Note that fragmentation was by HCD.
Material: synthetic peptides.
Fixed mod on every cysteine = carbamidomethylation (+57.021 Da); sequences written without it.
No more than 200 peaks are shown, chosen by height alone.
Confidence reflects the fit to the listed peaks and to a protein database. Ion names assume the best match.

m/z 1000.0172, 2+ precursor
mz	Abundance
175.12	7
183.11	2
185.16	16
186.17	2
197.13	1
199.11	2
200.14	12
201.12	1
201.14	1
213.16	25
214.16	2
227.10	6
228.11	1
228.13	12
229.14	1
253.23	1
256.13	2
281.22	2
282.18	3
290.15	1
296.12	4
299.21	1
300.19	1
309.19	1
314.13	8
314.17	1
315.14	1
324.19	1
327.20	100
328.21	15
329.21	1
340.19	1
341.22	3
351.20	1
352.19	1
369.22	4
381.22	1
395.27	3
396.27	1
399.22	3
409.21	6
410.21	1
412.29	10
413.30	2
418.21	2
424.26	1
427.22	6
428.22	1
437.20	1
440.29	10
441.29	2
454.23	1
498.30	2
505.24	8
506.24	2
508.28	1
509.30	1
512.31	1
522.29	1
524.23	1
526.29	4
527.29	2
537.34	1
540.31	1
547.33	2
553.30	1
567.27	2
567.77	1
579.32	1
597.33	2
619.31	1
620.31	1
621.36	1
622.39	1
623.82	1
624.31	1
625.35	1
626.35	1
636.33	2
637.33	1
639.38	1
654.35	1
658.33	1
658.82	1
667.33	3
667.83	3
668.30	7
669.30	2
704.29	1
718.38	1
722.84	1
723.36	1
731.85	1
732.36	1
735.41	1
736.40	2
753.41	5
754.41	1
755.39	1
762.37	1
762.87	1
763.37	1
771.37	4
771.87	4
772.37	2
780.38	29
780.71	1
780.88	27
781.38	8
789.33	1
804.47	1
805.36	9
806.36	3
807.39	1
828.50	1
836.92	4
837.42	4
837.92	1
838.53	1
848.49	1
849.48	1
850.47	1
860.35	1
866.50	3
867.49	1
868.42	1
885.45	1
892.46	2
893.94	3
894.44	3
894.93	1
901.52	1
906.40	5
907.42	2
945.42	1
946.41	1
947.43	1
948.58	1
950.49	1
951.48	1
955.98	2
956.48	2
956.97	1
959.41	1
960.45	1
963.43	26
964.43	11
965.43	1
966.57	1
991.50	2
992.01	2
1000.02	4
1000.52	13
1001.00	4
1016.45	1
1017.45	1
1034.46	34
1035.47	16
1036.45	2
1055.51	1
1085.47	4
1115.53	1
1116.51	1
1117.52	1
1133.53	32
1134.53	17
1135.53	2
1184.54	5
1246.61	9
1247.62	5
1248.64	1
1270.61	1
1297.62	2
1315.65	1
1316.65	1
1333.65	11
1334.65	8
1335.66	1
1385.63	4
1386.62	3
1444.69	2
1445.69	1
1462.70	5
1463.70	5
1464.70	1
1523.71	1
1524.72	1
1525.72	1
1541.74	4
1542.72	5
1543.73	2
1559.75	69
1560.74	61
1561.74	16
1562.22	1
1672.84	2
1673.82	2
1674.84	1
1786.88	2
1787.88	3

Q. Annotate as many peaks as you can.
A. 175.12 [y1] | 183.11 [int SI-H2O] | 185.16 [a2] | 186.17 [a2 13C] | 199.11 [int PE-CO] | 200.14 [int IN-CO] | 201.12 [int SI] | 201.14 [int IN-CO 13C] | 213.16 [b2] | 214.16 [b2 13C] | 227.10 [int PE] | 228.11 [int PE 13C] | 228.13 [int IN] | 229.14 [int IN 13C] | 282.18 [int SIV-H2O] | 290.15 [y2] | 296.12 [int PES-H2O] | 299.21 [a3] | 300.19 [int SIV] | 309.19 [b3-H2O] | 314.13 [int PES] | 315.14 [int PES 13C] | 327.20 [b3] | 328.21 [b3 13C] | 329.21 [b3 13C2] | 340.19 [int LPE] | 341.22 [int INL] | 412.29 [a4] | 413.30 [a4 13C] | 418.21 [y3] | 427.22 [int LPES] | 428.22 [int LPES 13C] | 440.29 [b4] | 441.29 [b4 13C] | 454.23 [int NLPE] | 505.24 [y4] | 506.24 [y4 13C] | 526.29 [int PESIV] | 527.29 [int PESIV 13C] | 537.34 [b5] | 567.27 [y10^2] | 567.77 [y10^2 13C] | 597.33 [int PESIVA] | 623.82 [y11^2] | 658.33 [y12-H2O^2] | 667.33 [y12^2] | 667.83 [y12^2 13C] | 668.30 [y5] | 669.30 [y5 13C] | 722.84 [y13-H2O^2] | 731.85 [y13^2] | 732.36 [y13^2 13C] | 735.41 [b7-H2O] | 753.41 [b7] | 754.41 [b7 13C] | 771.37 [y14-H2O^2] | 771.87 [y14-H2O^2 13C] | 772.37 [y14-H2O^2 13C2] | 780.38 [y14^2] | 780.88 [y14^2 13C] | 781.38 [y14^2 13C2] | 805.36 [y6] | 806.36 [y6 13C] | 836.92 [y15^2] | 837.42 [y15^2 13C] | 837.92 [y15^2 13C2] | 848.49 [b8-H2O] | 849.48 [b8-NH3] | 850.47 [b8-NH3 13C] | 866.50 [b8] | 893.94 [y16^2] | 894.44 [y16^2 13C] | 906.40 [y7] | 945.42 [y8-H2O] | 950.49 [y17^2] | 963.43 [y8] | 964.43 [y8 13C] | 965.43 [y8 13C2] | 991.50 [p-NH3^2] | 992.01 [p-NH3^2 13C] | 1016.45 [y9-H2O] | 1017.45 [y9-NH3] | 1034.46 [y9] | 1035.47 [y9 13C] | 1115.53 [y10-H2O] | 1116.51 [y10-NH3] | 1117.52 [y10-NH3 13C] | 1133.53 [y10] | 1134.53 [y10 13C] | 1135.53 [y10 13C2] | 1246.61 [y11] | 1247.62 [y11 13C] | 1248.64 [y11 13C2] | 1315.65 [y12-H2O] | 1316.65 [y12-H2O 13C] | 1333.65 [y12] | 1334.65 [y12 13C] | 1335.66 [y12 13C2] | 1444.69 [y13-H2O] | 1445.69 [y13-H2O 13C] | 1462.70 [y13] | 1463.70 [y13 13C] | 1464.70 [y13 13C2] | 1541.74 [y14-H2O] | 1542.72 [y14-NH3] | 1543.73 [y14-NH3 13C] | 1559.75 [y14] | 1560.74 [y14 13C] | 1561.74 [y14 13C2] | 1672.84 [y15] | 1786.88 [y16] | 1787.88 [y16 13C]

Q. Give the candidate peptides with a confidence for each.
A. VINLPESIVAGTHYSQDR - 99%
Likely also present: DVTCDLIVGCDGAYSTVR [z=2] - 704.29 [b6] | 868.42 [y8] | 1085.47 [y10] | 1184.54 [y11] | 1297.62 [y12]